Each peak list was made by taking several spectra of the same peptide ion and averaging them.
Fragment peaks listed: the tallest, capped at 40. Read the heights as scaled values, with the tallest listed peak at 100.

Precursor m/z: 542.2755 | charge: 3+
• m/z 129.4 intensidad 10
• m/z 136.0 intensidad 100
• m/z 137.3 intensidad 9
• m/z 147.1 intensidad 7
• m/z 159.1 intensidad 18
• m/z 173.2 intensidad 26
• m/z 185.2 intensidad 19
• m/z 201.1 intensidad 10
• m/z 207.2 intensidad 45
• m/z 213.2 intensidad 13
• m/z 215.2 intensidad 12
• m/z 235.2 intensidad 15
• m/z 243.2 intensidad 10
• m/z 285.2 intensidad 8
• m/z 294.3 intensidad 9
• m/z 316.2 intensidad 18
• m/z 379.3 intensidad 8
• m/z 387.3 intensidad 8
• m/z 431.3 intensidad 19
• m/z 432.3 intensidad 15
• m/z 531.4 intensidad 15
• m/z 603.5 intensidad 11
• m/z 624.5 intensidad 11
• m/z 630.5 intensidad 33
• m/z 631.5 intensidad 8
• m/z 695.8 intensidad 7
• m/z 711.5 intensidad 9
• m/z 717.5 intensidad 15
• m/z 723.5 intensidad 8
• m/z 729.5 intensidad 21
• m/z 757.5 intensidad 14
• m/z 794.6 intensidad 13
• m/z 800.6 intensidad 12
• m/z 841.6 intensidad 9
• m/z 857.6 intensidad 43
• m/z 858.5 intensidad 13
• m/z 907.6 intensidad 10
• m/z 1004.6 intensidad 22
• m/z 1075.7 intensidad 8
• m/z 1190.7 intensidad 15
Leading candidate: YASIDAFGAVAQHFK
Match probability: 99%
PTMs: none; Chemical formula: C76H109N19O21; Calculated mass: 1623.8045 Da; Matched intensity: 57%; Cleavages seen: 11 of 14
Ions assigned:
• m/z 129.4 intensidad 10 <unassigned>
• m/z 136.0 intensidad 100 <imm. Y>
• m/z 137.3 intensidad 9 <unassigned>
• m/z 147.1 intensidad 7 <y1>
• m/z 159.1 intensidad 18 <unassigned>
• m/z 173.2 intensidad 26 <unassigned>
• m/z 185.2 intensidad 19 <unassigned>
• m/z 201.1 intensidad 10 <unassigned>
• m/z 207.2 intensidad 45 <a2>
• m/z 213.2 intensidad 13 <unassigned>
• m/z 215.2 intensidad 12 <unassigned>
• m/z 235.2 intensidad 15 <b2>
• m/z 243.2 intensidad 10 <unassigned>
• m/z 285.2 intensidad 8 <unassigned>
• m/z 294.3 intensidad 9 <y2>
• m/z 316.2 intensidad 18 <unassigned>
• m/z 379.3 intensidad 8 <unassigned>
• m/z 387.3 intensidad 8 <unassigned>
• m/z 431.3 intensidad 19 <y3>
• m/z 432.3 intensidad 15 <unassigned>
• m/z 531.4 intensidad 15 <unassigned>
• m/z 603.5 intensidad 11 <unassigned>
• m/z 624.5 intensidad 11 <unassigned>
• m/z 630.5 intensidad 33 <y5>
• m/z 631.5 intensidad 8 <y5 M+1>
• m/z 695.8 intensidad 7 <y13++>
• m/z 711.5 intensidad 9 <y6-H2O>
• m/z 717.5 intensidad 15 <unassigned>
• m/z 723.5 intensidad 8 <unassigned>
• m/z 729.5 intensidad 21 <y6>
• m/z 757.5 intensidad 14 <unassigned>
• m/z 794.6 intensidad 13 <unassigned>
• m/z 800.6 intensidad 12 <y7>
• m/z 841.6 intensidad 9 <unassigned>
• m/z 857.6 intensidad 43 <y8>
• m/z 858.5 intensidad 13 <y8 M+1>
• m/z 907.6 intensidad 10 <unassigned>
• m/z 1004.6 intensidad 22 <y9>
• m/z 1075.7 intensidad 8 <y10>
• m/z 1190.7 intensidad 15 <y11>

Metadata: Taxon: Zea mays. Precursors were fragmented using HCD. MS2 resolution: low (0.5 m/z tolerance).